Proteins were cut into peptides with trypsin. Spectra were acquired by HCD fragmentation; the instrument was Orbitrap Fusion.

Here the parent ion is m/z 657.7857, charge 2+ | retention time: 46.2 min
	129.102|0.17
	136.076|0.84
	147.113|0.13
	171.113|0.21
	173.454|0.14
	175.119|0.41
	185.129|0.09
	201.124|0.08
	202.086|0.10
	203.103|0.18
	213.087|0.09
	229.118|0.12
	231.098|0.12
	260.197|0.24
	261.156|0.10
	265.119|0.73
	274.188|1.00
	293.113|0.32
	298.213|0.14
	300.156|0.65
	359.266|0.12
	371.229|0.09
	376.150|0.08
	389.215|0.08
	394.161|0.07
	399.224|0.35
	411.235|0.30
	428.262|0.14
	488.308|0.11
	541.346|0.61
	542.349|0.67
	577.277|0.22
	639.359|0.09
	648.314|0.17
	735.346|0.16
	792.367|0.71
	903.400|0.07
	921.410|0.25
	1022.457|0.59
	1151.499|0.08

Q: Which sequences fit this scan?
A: YETEGSAGMDVR (prob. 99%)

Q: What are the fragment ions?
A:
  175.119 y1
  274.188 y2
  389.215 y3
  577.277 y5
  648.314 y6
  735.346 y7
  792.367 y8
  921.410 y9
  1022.457 y10
  1151.499 y11
  293.113 b2
  394.161 b3
  903.400 y9-H2O
  376.150 b3-H2O
  265.119 a2
  203.103 ET-CO internal
  213.087 ET-H2O internal
  231.098 ET internal
  136.076 immonium Y

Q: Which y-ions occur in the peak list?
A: y1, y2, y3, y5, y6, y7, y8, y9, y10 and y11.

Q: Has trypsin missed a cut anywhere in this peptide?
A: None were missed.